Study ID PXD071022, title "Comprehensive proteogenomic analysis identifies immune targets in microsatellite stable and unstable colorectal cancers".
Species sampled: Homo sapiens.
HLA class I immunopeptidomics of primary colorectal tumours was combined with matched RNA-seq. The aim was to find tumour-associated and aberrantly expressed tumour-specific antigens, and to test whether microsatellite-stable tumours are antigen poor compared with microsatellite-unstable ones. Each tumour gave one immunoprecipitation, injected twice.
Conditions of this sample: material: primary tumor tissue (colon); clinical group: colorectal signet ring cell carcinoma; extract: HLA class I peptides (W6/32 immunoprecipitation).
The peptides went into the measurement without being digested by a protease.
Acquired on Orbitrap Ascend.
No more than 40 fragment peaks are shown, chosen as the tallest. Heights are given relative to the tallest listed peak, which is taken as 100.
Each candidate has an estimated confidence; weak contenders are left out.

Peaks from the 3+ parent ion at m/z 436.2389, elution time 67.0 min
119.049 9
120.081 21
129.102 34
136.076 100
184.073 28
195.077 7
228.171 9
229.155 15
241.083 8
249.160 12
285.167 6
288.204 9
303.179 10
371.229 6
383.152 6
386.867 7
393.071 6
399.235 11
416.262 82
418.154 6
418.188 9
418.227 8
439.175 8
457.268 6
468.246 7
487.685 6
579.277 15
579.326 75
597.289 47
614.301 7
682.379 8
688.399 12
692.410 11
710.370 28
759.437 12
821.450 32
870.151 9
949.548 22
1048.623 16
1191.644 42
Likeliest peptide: EEVKELYQRL, near certain
Modifications: none
Molecular formula: C58H95N15O19
Precursor error: +1.5 ppm
Intensity explained: 61%
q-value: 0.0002
From protein: Ubiquitin carboxyl-terminal hydrolase 48 (USP48, Q86UV5)
Position in protein: 470-479
Organism: Homo sapiens
Observed mass: 1305.695 Da
Order taken from the database: R9-L10
Labelled peaks:
136.076	imm. Y
228.171	int VK
241.083	b2-H2O
285.167	int QR
288.204	y2
371.229	int KEL
399.235	y3-NH3
416.262	y3
468.246	b4-H2O
579.326	y4
597.289	b5-H2O
692.410	y5
710.370	b6-H2O
821.450	y6
949.548	y7
1048.623	y8